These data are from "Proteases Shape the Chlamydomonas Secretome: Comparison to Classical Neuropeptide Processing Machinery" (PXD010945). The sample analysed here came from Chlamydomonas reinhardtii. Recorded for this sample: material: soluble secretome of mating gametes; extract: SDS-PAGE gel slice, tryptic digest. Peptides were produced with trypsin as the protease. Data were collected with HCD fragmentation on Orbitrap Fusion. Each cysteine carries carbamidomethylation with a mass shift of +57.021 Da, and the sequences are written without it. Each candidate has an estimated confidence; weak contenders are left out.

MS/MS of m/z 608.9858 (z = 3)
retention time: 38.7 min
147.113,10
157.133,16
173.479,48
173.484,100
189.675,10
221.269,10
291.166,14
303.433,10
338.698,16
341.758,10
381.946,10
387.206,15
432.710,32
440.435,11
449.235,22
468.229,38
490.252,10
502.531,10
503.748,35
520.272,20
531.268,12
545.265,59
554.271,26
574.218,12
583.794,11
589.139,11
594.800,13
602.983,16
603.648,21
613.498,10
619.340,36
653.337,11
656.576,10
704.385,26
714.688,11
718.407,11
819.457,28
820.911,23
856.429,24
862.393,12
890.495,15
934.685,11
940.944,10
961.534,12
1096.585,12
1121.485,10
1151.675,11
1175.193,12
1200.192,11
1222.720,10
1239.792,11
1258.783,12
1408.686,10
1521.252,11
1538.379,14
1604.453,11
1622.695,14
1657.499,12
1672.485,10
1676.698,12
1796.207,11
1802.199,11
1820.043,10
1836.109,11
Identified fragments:
y_1	147.113
y_3	291.166
y_5	449.235
y_6	520.272
y_7	619.340
y_8	718.407
y_9	819.457
y_10	890.495
y_11	961.534
y_16++	820.911
y_17++	856.429
b_6	704.385
b_7++	432.710
b_8++	468.229
b_9++	503.748
b_10++	554.271
b_12++	653.337
b_10-H2O++	545.265
b_11-H2O++	594.800
a_2	157.133
p-H2O+++	602.983
Peptide matches:
1) LAERPHCAATVVASASGK, 0.99
Molecular formula: C76H129N25O25S | Calculated monoisotopic mass: 1823.9312 Da | Matched intensity: 44% | Bond coverage: 12 of 17 | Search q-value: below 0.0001 | Organism: Chlamydomonas reinhardtii | Observed mass: 1823.936 Da